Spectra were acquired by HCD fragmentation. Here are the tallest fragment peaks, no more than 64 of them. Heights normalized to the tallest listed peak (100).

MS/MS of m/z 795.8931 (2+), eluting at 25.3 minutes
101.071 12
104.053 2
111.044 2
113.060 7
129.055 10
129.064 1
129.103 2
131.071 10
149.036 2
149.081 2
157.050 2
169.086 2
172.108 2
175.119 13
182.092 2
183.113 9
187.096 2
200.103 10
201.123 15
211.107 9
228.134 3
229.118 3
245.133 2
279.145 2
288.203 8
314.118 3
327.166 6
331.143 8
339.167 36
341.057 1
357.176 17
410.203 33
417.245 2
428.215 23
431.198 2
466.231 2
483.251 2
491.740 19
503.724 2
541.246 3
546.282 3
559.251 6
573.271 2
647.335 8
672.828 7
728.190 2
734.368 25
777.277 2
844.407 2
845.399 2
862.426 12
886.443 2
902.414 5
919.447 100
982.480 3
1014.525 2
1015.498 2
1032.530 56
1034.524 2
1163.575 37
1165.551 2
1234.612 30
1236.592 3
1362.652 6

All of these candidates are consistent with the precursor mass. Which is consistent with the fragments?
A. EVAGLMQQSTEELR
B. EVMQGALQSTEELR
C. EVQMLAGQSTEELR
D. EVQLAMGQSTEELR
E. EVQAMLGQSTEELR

E

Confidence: confident, 99%
Peak labels: 175.12 = y1; 288.20 = y2; 417.25 = y3; 546.28 = y4; 647.34 = y5; 734.37 = y6; 862.43 = y7; 919.45 = y8; 1032.53 = y9; 1163.58 = y10; 1234.61 = y11; 229.12 = b2; 357.18 = b3; 428.22 = b4; 559.25 = b5; 844.41 = y7-H2O; 845.40 = y7-NH3; 902.41 = y8-NH3; 1014.53 = y9-H2O; 1015.50 = y9-NH3; 672.83 = y12-H2O++; 211.11 = b2-H2O; 339.17 = b3-H2O; 410.20 = b4-H2O; 541.25 = b5-H2O; 201.12 = a2; 172.11 = internal-QA-CO; 200.10 = internal-QA; 228.13 = internal-VQ; 245.13 = internal-ML; 331.14 = internal-QAM; 101.07 = imm(Q); 104.05 = imm(M)